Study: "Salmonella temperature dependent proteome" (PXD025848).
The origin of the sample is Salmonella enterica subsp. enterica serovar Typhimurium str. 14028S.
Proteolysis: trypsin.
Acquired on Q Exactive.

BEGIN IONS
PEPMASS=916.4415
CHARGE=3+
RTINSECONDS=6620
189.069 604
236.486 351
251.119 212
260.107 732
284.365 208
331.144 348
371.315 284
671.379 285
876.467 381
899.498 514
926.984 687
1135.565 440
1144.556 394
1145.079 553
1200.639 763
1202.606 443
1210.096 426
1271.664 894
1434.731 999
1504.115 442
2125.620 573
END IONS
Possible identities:
1) GMAAEGNTYTGFLYAGLMIDKQGNPK, 90%
Monoisotopic mass: 2746.3095 Da
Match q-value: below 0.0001
Residues the ladder does not order: G1-M2, G6-Y9, G11-L13, G16-M18, I19-D20, K21-K26
Matched peaks:
189.069: b2
260.107: b3
331.144: b4
671.379: y6
876.467: y16^2+
899.498: y8
926.984: y17^2+
1135.565: y21-H2O^2+
1144.556: y21^2+
1200.639: y11
1271.664: y12
1434.731: y13